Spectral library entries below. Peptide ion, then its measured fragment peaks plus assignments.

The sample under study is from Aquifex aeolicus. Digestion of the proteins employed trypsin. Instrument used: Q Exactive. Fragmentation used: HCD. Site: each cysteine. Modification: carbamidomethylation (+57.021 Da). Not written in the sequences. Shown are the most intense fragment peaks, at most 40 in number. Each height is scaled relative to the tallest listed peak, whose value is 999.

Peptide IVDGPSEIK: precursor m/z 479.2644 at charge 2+
m/z: 150.05 | int: 420,
m/z: 151.06 | int: 120,
m/z: 169.13 | int: 127,
m/z: 171.11 | int: 439,
m/z: 175.12 | int: 352,
m/z: 182.08 | int: 410,
m/z: 185.16 | int: 945 | label: a2,
m/z: 197.13 | int: 213,
m/z: 201.12 | int: 141,
m/z: 213.16 | int: 176 | label: b2,
m/z: 215.14 | int: 370,
m/z: 222.10 | int: 153,
m/z: 229.12 | int: 185,
m/z: 232.14 | int: 163,
m/z: 242.15 | int: 148,
m/z: 244.17 | int: 277,
m/z: 251.10 | int: 224,
m/z: 267.11 | int: 416,
m/z: 268.12 | int: 209,
m/z: 303.18 | int: 127,
m/z: 310.14 | int: 218,
m/z: 323.22 | int: 131,
m/z: 330.66 | int: 146,
m/z: 366.18 | int: 248,
m/z: 388.22 | int: 397,
m/z: 420.19 | int: 124,
m/z: 573.32 | int: 160 | label: y5,
m/z: 576.35 | int: 131,
m/z: 620.01 | int: 167,
m/z: 630.35 | int: 326 | label: y6,
m/z: 646.34 | int: 301,
m/z: 660.31 | int: 294,
m/z: 661.32 | int: 380,
m/z: 662.31 | int: 301,
m/z: 695.31 | int: 133,
m/z: 717.38 | int: 343,
m/z: 729.39 | int: 129,
m/z: 745.37 | int: 999 | label: y7,
m/z: 827.36 | int: 163,
m/z: 844.45 | int: 268 | label: y8
Match probability: 0.95

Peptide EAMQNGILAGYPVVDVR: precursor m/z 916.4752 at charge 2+
m/z: 175.12 | int: 192 | label: y1,
m/z: 201.09 | int: 132 | label: b2,
m/z: 243.13 | int: 81,
m/z: 260.11 | int: 183 | label: internal-MQ,
m/z: 274.19 | int: 599 | label: y2,
m/z: 300.12 | int: 110,
m/z: 314.12 | int: 89 | label: b3-18,
m/z: 368.19 | int: 73,
m/z: 387.15 | int: 96,
m/z: 389.21 | int: 115 | label: y3,
m/z: 396.19 | int: 62,
m/z: 413.21 | int: 65,
m/z: 445.18 | int: 128,
m/z: 472.24 | int: 75,
m/z: 482.22 | int: 63,
m/z: 500.23 | int: 67,
m/z: 558.26 | int: 80,
m/z: 613.24 | int: 197 | label: b6-18,
m/z: 614.23 | int: 124 | label: b6-17,
m/z: 642.43 | int: 137,
m/z: 684.41 | int: 525 | label: y6,
m/z: 699.33 | int: 83,
m/z: 726.33 | int: 62 | label: b7-18,
m/z: 727.31 | int: 70 | label: b7-17,
m/z: 744.34 | int: 61 | label: b7,
m/z: 786.39 | int: 88,
m/z: 847.47 | int: 123 | label: y7,
m/z: 904.49 | int: 745 | label: y8,
m/z: 975.53 | int: 692 | label: y9,
m/z: 1054.55 | int: 60,
m/z: 1069.50 | int: 123,
m/z: 1088.61 | int: 999 | label: y10,
m/z: 1168.57 | int: 88,
m/z: 1169.58 | int: 102,
m/z: 1201.71 | int: 142,
m/z: 1202.69 | int: 83,
m/z: 1258.72 | int: 268 | label: y12,
m/z: 1331.64 | int: 139,
m/z: 1332.65 | int: 141,
m/z: 1372.75 | int: 255 | label: y13
Match probability: 0.99